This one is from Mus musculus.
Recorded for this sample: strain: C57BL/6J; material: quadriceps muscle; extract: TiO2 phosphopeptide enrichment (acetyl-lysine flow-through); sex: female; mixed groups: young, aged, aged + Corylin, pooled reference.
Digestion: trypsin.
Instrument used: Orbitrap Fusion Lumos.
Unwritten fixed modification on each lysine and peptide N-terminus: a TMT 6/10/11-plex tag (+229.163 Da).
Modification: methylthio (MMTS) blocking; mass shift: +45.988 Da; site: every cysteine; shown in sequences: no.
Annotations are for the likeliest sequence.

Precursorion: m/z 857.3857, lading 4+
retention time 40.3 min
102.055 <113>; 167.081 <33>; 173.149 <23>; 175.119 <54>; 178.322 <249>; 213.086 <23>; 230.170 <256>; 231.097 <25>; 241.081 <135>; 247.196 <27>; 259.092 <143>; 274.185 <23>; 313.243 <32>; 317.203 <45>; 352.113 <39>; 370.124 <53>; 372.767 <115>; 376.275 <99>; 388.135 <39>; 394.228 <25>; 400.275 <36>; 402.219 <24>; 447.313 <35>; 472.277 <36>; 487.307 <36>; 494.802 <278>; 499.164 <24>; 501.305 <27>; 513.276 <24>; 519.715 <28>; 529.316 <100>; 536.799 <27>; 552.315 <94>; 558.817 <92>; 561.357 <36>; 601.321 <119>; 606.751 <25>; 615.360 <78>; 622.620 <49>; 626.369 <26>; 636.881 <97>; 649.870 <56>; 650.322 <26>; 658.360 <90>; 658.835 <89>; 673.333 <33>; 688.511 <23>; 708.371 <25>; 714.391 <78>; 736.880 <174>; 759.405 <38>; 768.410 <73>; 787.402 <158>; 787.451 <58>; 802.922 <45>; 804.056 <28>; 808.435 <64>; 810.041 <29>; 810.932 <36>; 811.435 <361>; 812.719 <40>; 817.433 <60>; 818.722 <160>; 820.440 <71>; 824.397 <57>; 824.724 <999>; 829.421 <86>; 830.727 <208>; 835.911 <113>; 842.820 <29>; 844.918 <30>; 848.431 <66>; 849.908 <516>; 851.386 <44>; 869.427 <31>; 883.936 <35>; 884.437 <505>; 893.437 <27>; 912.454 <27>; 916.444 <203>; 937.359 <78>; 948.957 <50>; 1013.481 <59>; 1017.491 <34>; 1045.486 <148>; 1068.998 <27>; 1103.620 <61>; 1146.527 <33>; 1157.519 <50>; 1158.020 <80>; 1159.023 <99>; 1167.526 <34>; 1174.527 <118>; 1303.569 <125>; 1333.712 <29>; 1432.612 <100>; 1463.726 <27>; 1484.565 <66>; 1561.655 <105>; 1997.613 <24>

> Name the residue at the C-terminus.
Lysine, K.

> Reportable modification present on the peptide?
Yes, this peptide carries phosphorylation on S13.

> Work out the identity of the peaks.
immonium E = 102.06 | whole tag = 230.17 | internal-EEE-H2O = 370.12 | y1 = 376.28 | internal-EEE = 388.14 | y6²⁺ = 394.23 | b2 = 400.28 | y7²⁺ = 472.28 | b3 = 529.32 | y8²⁺ = 536.80 | y4 = 561.36 | y9²⁺ = 601.32 | y15³⁺ = 622.62 | y10-NH3²⁺ = 650.32 | b4 = 658.36 | y10²⁺ = 658.84 | y11²⁺ = 708.37 | y12²⁺ = 736.88 | a5 = 759.41 | b5 = 787.40 | y6 = 787.45 | y14-H3PO4²⁺ = 835.91 | y15-H3PO4²⁺ = 884.44 | b6 = 916.44 | y16-H3PO4²⁺ = 948.96 | y17-H3PO4²⁺ = 1013.48 | a7 = 1017.49 | b7 = 1045.49 | a8 = 1146.53 | b8 = 1174.53 | b9 = 1303.57 | b10 = 1432.61 | b11 = 1561.66

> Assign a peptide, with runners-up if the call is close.
- GLEEEEEEEEEPS[+79.9663]EGVDEERPEAGGK - fairly confident, 90%

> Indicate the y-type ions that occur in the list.
y1, y4, y6, y7, y8, y9, y10, y11, y12 and y15.

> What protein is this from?
GRB10-interacting GYF protein 1 (Gigyf1, Q99MR1), residues 331 to 356.